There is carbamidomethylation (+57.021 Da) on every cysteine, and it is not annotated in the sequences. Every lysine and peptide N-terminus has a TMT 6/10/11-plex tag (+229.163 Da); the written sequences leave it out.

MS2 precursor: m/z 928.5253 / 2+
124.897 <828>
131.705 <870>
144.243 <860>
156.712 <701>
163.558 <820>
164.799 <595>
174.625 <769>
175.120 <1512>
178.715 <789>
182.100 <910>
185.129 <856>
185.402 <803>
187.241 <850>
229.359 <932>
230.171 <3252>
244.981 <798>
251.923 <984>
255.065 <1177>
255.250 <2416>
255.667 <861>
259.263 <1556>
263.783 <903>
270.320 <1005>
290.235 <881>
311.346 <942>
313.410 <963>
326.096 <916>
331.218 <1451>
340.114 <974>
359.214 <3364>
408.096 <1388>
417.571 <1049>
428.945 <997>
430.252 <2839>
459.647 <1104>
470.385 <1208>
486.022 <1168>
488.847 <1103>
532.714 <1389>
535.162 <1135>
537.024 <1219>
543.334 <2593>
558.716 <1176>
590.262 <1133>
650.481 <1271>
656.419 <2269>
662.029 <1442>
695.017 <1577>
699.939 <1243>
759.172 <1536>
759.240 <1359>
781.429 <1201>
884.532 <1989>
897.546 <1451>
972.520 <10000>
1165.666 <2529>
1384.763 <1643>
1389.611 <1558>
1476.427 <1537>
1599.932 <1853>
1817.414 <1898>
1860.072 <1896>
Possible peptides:
#1 EAIIIDPVIEMVER	0.90
Mods: only the fixed ones | Cleavages seen: 6 of 13 | Observed mass: 1855.036 Da
Fragment annotation: [(175.12, "y1"), (230.17, "whole tag"), (331.22, "a1"), (359.21, "b1"), (430.25, "b2"), (543.33, "b3"), (656.42, "b4"), (884.53, "b6"), (972.52, "y8")]

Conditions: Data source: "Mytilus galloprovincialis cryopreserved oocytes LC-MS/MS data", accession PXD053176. The sample analysed here came from Mytilus galloprovincialis. Conditions of this sample: material: oocytes; multiplexed conditions: seawater control, DMSO 1.5 M, ethylene glycol 1.5 M, each cryoprotectant with flash freezing or monitored slow freezing; fraction: 3. Proteins were cut into peptides with trypsin. Acquisition instrument: LTQ Orbitrap Elite.